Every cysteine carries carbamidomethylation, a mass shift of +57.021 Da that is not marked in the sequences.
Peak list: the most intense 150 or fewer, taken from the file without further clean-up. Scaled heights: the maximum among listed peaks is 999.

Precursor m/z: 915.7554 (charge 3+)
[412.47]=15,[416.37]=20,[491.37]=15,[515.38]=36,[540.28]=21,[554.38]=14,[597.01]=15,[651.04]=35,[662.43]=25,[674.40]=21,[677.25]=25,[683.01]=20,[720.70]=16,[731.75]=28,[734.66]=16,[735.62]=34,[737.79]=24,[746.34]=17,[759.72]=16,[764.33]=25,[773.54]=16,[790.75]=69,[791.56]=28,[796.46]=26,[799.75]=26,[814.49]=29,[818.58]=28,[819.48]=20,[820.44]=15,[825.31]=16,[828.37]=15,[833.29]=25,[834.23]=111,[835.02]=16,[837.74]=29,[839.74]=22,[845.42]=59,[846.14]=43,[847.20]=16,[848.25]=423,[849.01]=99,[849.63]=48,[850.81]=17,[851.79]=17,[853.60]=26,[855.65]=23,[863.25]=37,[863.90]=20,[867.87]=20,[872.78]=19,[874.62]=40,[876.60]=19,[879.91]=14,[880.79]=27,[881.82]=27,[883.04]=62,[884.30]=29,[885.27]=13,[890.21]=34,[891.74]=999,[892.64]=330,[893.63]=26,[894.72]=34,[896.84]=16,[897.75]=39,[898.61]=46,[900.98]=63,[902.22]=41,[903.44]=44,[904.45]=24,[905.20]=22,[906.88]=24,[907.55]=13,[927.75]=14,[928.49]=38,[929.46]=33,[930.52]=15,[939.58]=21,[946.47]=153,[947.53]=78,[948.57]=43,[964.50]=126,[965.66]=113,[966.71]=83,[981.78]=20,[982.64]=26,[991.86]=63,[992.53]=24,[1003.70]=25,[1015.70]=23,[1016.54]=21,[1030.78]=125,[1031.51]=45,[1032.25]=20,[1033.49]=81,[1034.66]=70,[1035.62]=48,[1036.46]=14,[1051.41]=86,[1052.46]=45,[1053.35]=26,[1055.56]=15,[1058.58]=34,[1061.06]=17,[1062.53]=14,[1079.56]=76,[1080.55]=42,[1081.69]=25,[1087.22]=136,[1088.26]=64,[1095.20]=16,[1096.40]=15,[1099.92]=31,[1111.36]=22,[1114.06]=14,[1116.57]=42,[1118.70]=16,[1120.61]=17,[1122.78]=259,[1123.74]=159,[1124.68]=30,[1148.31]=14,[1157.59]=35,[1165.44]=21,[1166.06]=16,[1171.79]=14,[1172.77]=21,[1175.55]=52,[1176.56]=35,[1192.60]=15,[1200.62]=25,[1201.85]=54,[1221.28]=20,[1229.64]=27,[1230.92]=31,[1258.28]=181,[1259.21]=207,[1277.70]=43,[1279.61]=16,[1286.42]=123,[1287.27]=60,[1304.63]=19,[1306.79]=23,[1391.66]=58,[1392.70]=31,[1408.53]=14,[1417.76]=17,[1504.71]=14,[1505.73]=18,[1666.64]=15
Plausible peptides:
1. WTCTQSSISPQYNICEQM(ox)VQIR (99%)
Molecular formula: C115H181N33O39S3; Theoretical neutral mass: 2744.2357 Da; Mass error: +3.2 ppm; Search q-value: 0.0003; Taxon: Mus musculus; Precursor neutral mass: 2744.244 Da; Residues whose order the peaks leave open: W1-Q5, S7-I8, P10-Y12, N13-I14, C15-Q17, Q20-I21
Identified fragments: 416.37 y3+; 515.38 y4+; 662.43 y5+; 677.25 b5+; 764.33 b6+; 834.23 b14++ or b7-NH3+; 848.25 y13++; 891.74 y14++; 946.47 b8-H2O+; 964.50 b8+; 1033.49 b9-H2O+ or b17-H2O++; 1051.41 b9+; 1052.46 b9+ isotope; 1079.56 y8+; 1080.55 y8+ isotope; 1286.42 b21++; 1306.79 y10+

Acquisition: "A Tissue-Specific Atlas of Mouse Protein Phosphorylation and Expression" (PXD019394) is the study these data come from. The sample was taken from Mus musculus. Sample conditions: run type: fraction series; material: brain; extract: whole proteome, in-gel tryptic digest; fraction: 4. Proteolysis was carried out with trypsin. The measurements used LTQ Orbitrap as the mass spectrometer and CID for fragmentation. Fragment tolerance: 0.5 m/z.